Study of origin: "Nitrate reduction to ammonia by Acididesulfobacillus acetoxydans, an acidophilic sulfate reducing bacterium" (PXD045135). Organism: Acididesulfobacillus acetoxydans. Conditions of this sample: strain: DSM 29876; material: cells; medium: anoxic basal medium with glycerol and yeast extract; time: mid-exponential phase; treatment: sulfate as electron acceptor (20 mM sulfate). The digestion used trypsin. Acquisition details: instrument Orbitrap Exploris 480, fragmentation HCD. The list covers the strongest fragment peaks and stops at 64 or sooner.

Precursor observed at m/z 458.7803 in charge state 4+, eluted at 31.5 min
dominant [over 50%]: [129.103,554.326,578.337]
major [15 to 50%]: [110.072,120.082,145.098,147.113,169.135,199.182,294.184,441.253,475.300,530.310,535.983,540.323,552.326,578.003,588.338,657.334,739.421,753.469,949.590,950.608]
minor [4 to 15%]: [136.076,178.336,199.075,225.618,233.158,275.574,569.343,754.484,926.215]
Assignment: LLKLDYHPVAIKFFK (confidence 99%)
Bonds covered: 8 of 14 | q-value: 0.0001 | Taxon: Acididesulfobacillus acetoxydans | Observed mass: 1831.092 Da | Order taken from the database: L4-H7, P8-V9, A10-I11
Annotation: [(129.103, "y1-H2O"), (199.182, "a2"), (475.300, "y8++"), (110.072, "immonium H"), (739.421, "y12++"), (535.983, "y13+++"), (949.590, "y8"), (753.469, "y6"), (540.323, "b9++"), (441.253, "y3"), (169.135, "b3-H2O++"), (147.113, "y1"), (552.326, "y4-NH3"), (294.184, "y2"), (120.082, "immonium F"), (569.343, "y4"), (136.076, "immonium Y")]